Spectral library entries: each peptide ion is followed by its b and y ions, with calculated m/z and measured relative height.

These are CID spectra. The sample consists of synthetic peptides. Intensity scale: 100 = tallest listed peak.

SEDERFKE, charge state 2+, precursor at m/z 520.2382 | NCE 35
148.060 4 y1
217.082 55 b2
276.155 13 y2
290.166 3 y4^2
309.130 6 b5^2
332.109 27 b3
354.687 42 y5^2
412.201 100 y6^2
423.224 20 y3
446.712 79 b7^2
461.151 12 b4
476.722 30 y7^2
579.325 33 y4
617.253 25 b5
708.367 46 y5
764.321 47 b6
823.394 96 y6
892.416 39 b7

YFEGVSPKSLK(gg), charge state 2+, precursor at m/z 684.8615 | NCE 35
261.156 19 y1
311.139 16 b2
374.240 5 y2
436.764 1 y7^2
440.182 10 b3
454.729 1 b8^2
461.272 7 y3
497.203 8 b4
498.245 2 b9^2
529.796 14 y9^2
554.787 3 b10^2
589.367 6 y4
596.271 27 b5
603.330 6 y10^2
773.452 100 y6
780.356 1 b7
872.520 10 y7
908.451 3 b8
929.541 30 y8
995.483 3 b9
1058.584 23 y9
1108.567 21 b10

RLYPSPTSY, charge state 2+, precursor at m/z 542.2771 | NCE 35
182.081 34 y1
269.113 44 y2
270.192 13 b2
357.700 1 b6^2
370.161 2 y3
408.224 7 b7^2
433.256 97 b3
451.740 37 b8^2
467.214 74 y4
530.309 7 b4
554.246 5 y5
617.341 89 b5
651.298 72 y6
714.393 1 b6
814.362 13 y7
815.441 78 b7
902.473 100 b8
927.446 1 y8

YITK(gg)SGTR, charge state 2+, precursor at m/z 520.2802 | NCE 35
175.119 4 y1
276.167 3 y2
277.155 17 b2
331.683 2 y5^2
333.188 11 y3
354.190 2 b5^2
378.202 9 b3
382.206 57 y6^2
420.220 35 y4
433.224 1 b7^2
438.749 11 y7^2
620.340 12 b4
662.358 25 y5
707.372 7 b5
763.406 100 y6
764.394 30 b6
865.441 4 b7
876.490 2 y7

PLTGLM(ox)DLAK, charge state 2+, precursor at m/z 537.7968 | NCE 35
211.144 16 b2
218.150 2 y2
312.192 8 b3
331.234 7 y3
369.213 2 b4
432.728 6 y8^2
446.261 2 y4
482.297 3 b5
489.270 5 y9^2
593.296 7 y5
629.333 2 b6
706.380 3 y6
744.360 8 b7
763.402 23 y7
857.444 2 b8
864.450 100 y8
928.481 6 b9
977.534 7 y9

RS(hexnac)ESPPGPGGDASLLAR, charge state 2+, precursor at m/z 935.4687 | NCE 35
359.240 1 y3
430.235 1 y9^2
472.324 2 y4
559.356 3 y5
563.262 2 b10^2
604.325 7 y13^2
630.393 96 y6
647.841 1 y14^2
656.294 1 b12^2
663.294 9 b4
712.362 13 y15^2
745.420 2 y7
756.352 4 b14^2
760.347 2 b5
802.442 4 y8
812.894 6 b15^2
848.413 3 b16^2
857.400 2 b6
859.463 2 y9
914.421 9 b7
956.516 10 y10
1013.537 7 y11
1068.496 15 b9
1110.590 6 y12
1125.517 1 b10
1207.643 19 y13
1240.544 100 b11
1294.675 8 y14
1311.581 2 b12
1398.613 2 b13
1423.718 2 y15
1511.697 4 b14
1624.781 2 b15
1695.818 25 b16
1713.829 8 y16

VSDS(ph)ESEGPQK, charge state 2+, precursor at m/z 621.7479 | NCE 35
187.108 7 b2
275.171 2 y2
302.135 7 b3
372.224 20 y3
429.246 100 y4
471.184 8 y8^2
528.698 16 y9^2
558.288 32 y5
598.176 10 b5
645.320 57 y6
685.208 6 b6
774.363 19 y7
814.250 14 b7
871.272 8 b8
941.361 17 y8
1056.388 30 y9
1096.383 12 b10
1143.420 10 y10

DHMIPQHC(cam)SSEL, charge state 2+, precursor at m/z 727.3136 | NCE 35
253.093 15 b2
366.653 10 y6^2
384.134 44 b3
430.682 2 y7^2
435.209 2 y4
479.208 7 y8^2
497.218 41 b4
510.213 3 b8^2
553.729 2 b9^2
594.270 6 b5
595.239 8 y5
597.245 10 b10^2
601.271 2 y10^2
661.766 62 b11^2
669.800 46 y11^2
732.298 2 y6
859.388 8 b7
860.357 3 y7
957.409 100 y8
1019.419 4 b8
1070.494 12 y9
1106.451 4 b9
1193.483 3 b10
1201.534 9 y10

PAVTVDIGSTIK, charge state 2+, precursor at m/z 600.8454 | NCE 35
169.097 3 b2
260.197 2 y2
268.166 26 b3
361.245 3 y3
369.213 15 b4
448.277 14 y4
467.266 2 y9^2
468.282 14 b5
505.298 28 y5
516.800 6 y10^2
583.309 53 b6
618.382 29 y6
696.393 6 b7
733.409 67 y7
753.414 6 b8
832.477 44 y8
840.446 3 b9
933.525 100 y9
941.494 2 b10
1032.594 71 y10
1054.578 3 b11
1103.631 15 y11

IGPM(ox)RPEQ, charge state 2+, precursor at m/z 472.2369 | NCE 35
147.076 1 y1
171.113 1 b2
276.119 5 y2
334.681 1 b6^2
373.172 4 y3
387.184 100 y6^2
399.202 13 b7^2
415.695 44 y7^2
529.273 4 y4
571.302 4 b5
668.355 7 b6
676.308 2 y5
773.361 6 y6
797.397 6 b7
830.383 7 y7

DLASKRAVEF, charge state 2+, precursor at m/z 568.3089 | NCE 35
166.086 2 y1
229.118 20 b2
295.129 4 y2
300.155 10 b3
371.714 11 b7^2
375.219 1 y6^2
387.187 4 b4
394.197 2 y3
418.735 15 y7^2
421.248 4 b8^2
454.253 68 y8^2
465.234 5 y4
485.769 52 b9^2
510.795 100 y9^2
515.282 2 b5
621.336 12 y5
671.383 21 b6
742.421 26 b7
749.430 13 y6
836.462 27 y7
841.489 32 b8
907.500 26 y8
970.532 5 b9

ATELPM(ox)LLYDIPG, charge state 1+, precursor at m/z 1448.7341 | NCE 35
772.391 2 b7
885.475 5 b8
1034.523 4 y9
1048.538 5 b9
1147.607 2 y10
1163.565 19 b10
1276.649 100 y11
1373.702 2 b12

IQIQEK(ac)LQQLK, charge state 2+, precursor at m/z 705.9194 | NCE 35
242.150 33 b2
260.197 7 y2
355.234 14 b3
388.255 18 y3
483.293 7 b4
512.295 1 b8^2
516.314 38 y4
528.806 3 y8^2
576.325 6 b9^2
585.348 42 y9^2
612.335 13 b5
629.398 31 y5
632.867 5 b10^2
649.377 11 y10^2
782.441 20 b6
799.504 31 y6
895.525 31 b7
928.546 50 y7
1023.583 28 b8
1056.605 65 y8
1151.642 21 b9
1169.689 100 y9
1264.726 31 b10